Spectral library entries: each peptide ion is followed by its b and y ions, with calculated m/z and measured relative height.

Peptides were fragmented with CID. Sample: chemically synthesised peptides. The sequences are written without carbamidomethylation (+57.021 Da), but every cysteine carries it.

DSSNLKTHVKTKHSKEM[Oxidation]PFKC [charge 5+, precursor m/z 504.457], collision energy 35
179.05(9) = y1,
203.07(12) = b2,
276.14(5) = y4++,
290.10(1) = b3,
295.15(1) = b8+++,
307.14(2) = y2,
323.16(1) = b6++,
328.17(1) = b9+++,
348.16(1) = y8+++,
349.65(2) = y5++,
393.85(100) = y9+++,
404.14(1) = b4,
414.17(3) = y6++,
442.22(8) = b8++,
447.25(18) = b12+++,
454.21(6) = y3,
478.22(44) = y7++,
492.94(7) = b13+++,
512.93(10) = y12+++,
517.23(4) = b5,
521.74(18) = y8++,
521.95(18) = b14+++,
545.95(32) = y13+++,
551.26(16) = y4,
590.27(28) = y9++,
591.64(20) = y14+++,
606.32(7) = b11++,
607.66(5) = b16+++,
625.32(24) = y15+++,
654.32(2) = y10++,
668.02(13) = y16+++,
670.37(32) = b12++,
689.02(2) = b18+++,
698.30(2) = y5,
704.84(8) = y11++,
738.04(7) = b19+++,
738.90(4) = b13++,
743.73(2) = y18+++,
746.37(2) = b7,
768.89(3) = y12++,
772.74(1) = y19+++,
780.74(1) = b20+++,
782.42(1) = b14++,
801.75(1) = y20+++,
818.42(2) = y13++,
827.34(1) = y6,
846.46(1) = b15++,
883.43(1) = b8,
886.95(1) = y14++,
937.47(1) = y15++,
955.44(1) = y7,
982.50(1) = b9,
984.50(1) = b17++,
1001.52(1) = y16++,
1042.47(1) = y8,
1058.06(1) = y17++,
1110.59(1) = b10,
1158.60(1) = y19++,
1170.61(1) = b20++,
1179.53(1) = y9,
1211.64(1) = b11

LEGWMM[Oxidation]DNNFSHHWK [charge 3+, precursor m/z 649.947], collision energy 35
243.13(7) = b2,
300.16(1) = b3,
333.19(1) = y2,
347.67(1) = y5++,
421.21(1) = y6++,
470.25(1) = y3,
478.23(1) = y7++,
486.23(1) = b4,
535.25(4) = y8++,
592.77(5) = y9++,
607.31(1) = y4,
617.28(2) = b5,
666.28(1) = y10++,
694.34(2) = y5,
731.80(10) = y11++,
739.79(1) = b12++,
808.32(3) = b13++,
824.84(6) = y12++,
841.41(1) = y6,
853.35(100) = y13++,
879.34(1) = b7,
901.36(1) = b14++,
917.87(14) = y14++,
955.45(1) = y7,
993.38(1) = b8,
1069.50(1) = y8,
1107.42(1) = b9,
1184.52(1) = y9

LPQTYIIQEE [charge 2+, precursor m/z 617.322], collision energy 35
211.14(1) = b2,
277.10(18) = y2,
339.20(2) = b3,
405.16(30) = y3,
440.25(4) = b4,
518.25(80) = y4,
603.31(28) = b5,
631.33(20) = y5,
716.40(100) = b6,
794.39(3) = y6,
829.48(57) = b7,
895.44(2) = y7,
957.54(53) = b8,
1023.50(1) = y8,
1086.58(17) = b9,
1120.55(1) = y9

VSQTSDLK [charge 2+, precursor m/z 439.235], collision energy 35
147.11(6) = y1,
187.11(28) = b2,
260.20(42) = y2,
315.17(12) = b3,
346.18(47) = y6++,
375.22(14) = y3,
416.21(26) = b4,
462.26(17) = y4,
563.30(58) = y5,
618.27(48) = b6,
691.36(100) = y6,
731.36(13) = b7,
778.39(38) = y7

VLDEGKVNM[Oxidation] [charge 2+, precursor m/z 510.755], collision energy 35
166.05(2) = y1,
213.16(26) = b2,
254.13(1) = y4++,
280.10(5) = y2,
328.19(10) = b3,
371.21(1) = b7++,
379.16(2) = y3,
404.68(4) = y7++,
428.23(1) = b8++,
457.23(9) = b4,
461.22(10) = y8++,
514.25(1) = b5,
564.28(19) = y5,
642.35(2) = b6,
693.32(14) = y6,
741.41(7) = b7,
808.35(100) = y7,
855.46(6) = b8,
921.43(3) = y8

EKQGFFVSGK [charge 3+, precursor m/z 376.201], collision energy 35
146.09(1) = y3++,
147.11(1) = y1,
195.62(17) = y4++,
204.13(5) = y2,
222.12(1) = b4++,
258.14(1) = b2,
269.16(36) = y5++,
291.17(65) = y3,
295.65(2) = b5++,
342.69(3) = y6++,
369.18(3) = b6++,
386.20(1) = b3,
390.23(100) = y4,
418.72(2) = b7++,
435.23(3) = y8++,
443.22(1) = b4,
462.23(1) = b8++,
499.28(1) = y9++,
537.30(40) = y5,
590.29(1) = b5,
684.37(1) = y6,
737.36(1) = b6,
741.39(1) = y7

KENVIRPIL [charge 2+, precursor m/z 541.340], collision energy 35
236.13(1) = b4++,
245.19(4) = y2,
258.14(8) = b2,
306.22(1) = y5++,
342.24(11) = y3,
370.72(2) = b6++,
372.19(3) = b3,
419.25(6) = b7++,
471.26(9) = b4,
475.79(57) = b8++,
477.29(12) = y8++,
498.34(36) = y4,
584.34(7) = b5,
611.42(73) = y5,
710.49(22) = y6,
740.44(21) = b6,
824.54(85) = y7,
837.49(6) = b7,
950.58(7) = b8,
953.58(100) = y8

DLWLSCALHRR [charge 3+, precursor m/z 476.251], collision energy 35
166.11(1) = y2++,
175.12(2) = y1,
229.12(8) = b2,
291.19(1) = y4++,
326.70(1) = y5++,
406.72(3) = y6++,
415.20(7) = b3,
450.24(22) = y7++,
468.28(1) = y3,
506.78(43) = y8++,
528.28(3) = b4,
581.36(1) = y4,
599.82(100) = y9++,
615.31(2) = b5,
626.82(1) = b10++,
652.40(1) = y5,
656.36(1) = y10++,
775.34(1) = b6,
846.38(1) = b7,
899.46(1) = y7

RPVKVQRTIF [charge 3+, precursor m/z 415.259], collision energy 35
166.09(48) = y1,
177.12(1) = b3++,
241.17(1) = b4++,
254.16(22) = b2,
268.66(1) = y4++,
279.17(6) = y2,
290.70(39) = b5++,
332.69(5) = y5++,
353.23(22) = b3,
354.73(24) = b6++,
380.22(2) = y3,
382.23(25) = y6++,
432.78(20) = b7++,
446.27(10) = y7++,
481.32(76) = b4,
483.30(34) = b8++,
495.81(10) = y8++,
536.32(23) = y4,
539.85(100) = b9++,
544.33(29) = y9++,
580.39(5) = b5,
664.38(62) = y5,
708.45(1) = b6,
763.45(20) = y6,
891.54(2) = y7,
990.61(1) = y8,
1087.66(1) = y9

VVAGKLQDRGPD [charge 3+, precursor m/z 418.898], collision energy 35
134.04(1) = y1,
199.14(100) = b2,
228.15(1) = b5++,
231.10(1) = y2,
270.18(5) = b3,
280.13(1) = y5++,
284.69(1) = b6++,
288.12(1) = y3,
327.20(1) = b4,
344.16(1) = y6++,
348.72(1) = b7++,
400.70(1) = y7++,
406.24(1) = b8++,
444.22(4) = y4,
455.30(1) = b5,
464.75(2) = y8++,
484.29(1) = b9++,
493.26(43) = y9++,
559.25(2) = y5,
561.32(1) = b11++,
568.38(1) = b6,
578.31(69) = y11++,
687.31(1) = y6,
696.44(1) = b7,
800.39(1) = y7,
985.51(1) = y9

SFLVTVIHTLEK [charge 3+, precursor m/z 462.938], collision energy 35
138.58(1) = y2++,
147.11(1) = y1,
235.11(100) = b2,
245.65(1) = y4++,
276.16(1) = y2,
314.18(3) = y5++,
348.19(35) = b3,
370.72(7) = y6++,
389.24(1) = y3,
420.25(13) = y7++,
447.26(12) = b4,
449.26(2) = b8++,
490.29(4) = y4,
499.79(1) = b9++,
548.31(2) = b5,
556.33(1) = b10++,
576.85(15) = y10++,
620.85(1) = b11++,
627.35(6) = y5,
647.38(1) = b6,
650.39(10) = y11++,
740.43(8) = y6,
760.46(1) = b7,
839.50(3) = y7,
940.55(4) = y8,
998.57(1) = b9,
1039.61(1) = y9,
1111.65(1) = b10

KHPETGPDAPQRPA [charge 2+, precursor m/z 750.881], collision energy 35
266.16(9) = b2,
343.21(1) = y3,
363.21(1) = b3,
374.19(1) = b7++,
426.22(1) = y8++,
454.73(1) = y9++,
467.22(1) = b9++,
492.26(4) = b4,
505.26(1) = y10++,
568.32(7) = y5,
593.30(3) = b5,
618.30(24) = y12++,
639.36(57) = y6,
650.33(3) = b6,
657.83(15) = b12++,
686.83(100) = y13++,
706.36(6) = b13++,
754.38(1) = y7,
851.44(4) = y8,
862.41(32) = b8,
908.46(6) = y9,
933.44(5) = b9,
1009.51(9) = y10,
1138.55(6) = y11,
1235.60(80) = y12,
1314.65(1) = b12,
1372.66(1) = y13

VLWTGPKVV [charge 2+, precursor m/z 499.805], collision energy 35
213.16(28) = b2,
217.15(8) = y2,
250.17(1) = y5++,
345.25(3) = y3,
391.73(5) = b7++,
393.73(36) = y7++,
399.24(17) = b3,
441.27(64) = b8++,
442.30(19) = y4,
450.27(6) = y8++,
557.31(9) = b5,
600.37(45) = y6,
654.36(1) = b6,
782.46(21) = b7,
786.45(100) = y7,
881.52(49) = b8,
899.53(4) = y8

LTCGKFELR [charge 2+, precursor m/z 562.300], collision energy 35
175.12(10) = y1,
215.14(7) = b2,
282.66(1) = y4++,
288.20(20) = y2,
354.18(2) = b6++,
375.17(6) = b3,
375.22(6) = y6++,
417.25(11) = y3,
418.70(6) = b7++,
432.19(8) = b4,
455.23(100) = y7++,
475.24(7) = b8++,
505.76(52) = y8++,
564.31(3) = y4,
692.41(8) = y5,
707.35(6) = b6,
749.43(30) = y6,
836.40(10) = b7,
909.46(30) = y7,
949.48(14) = b8,
1010.51(3) = y8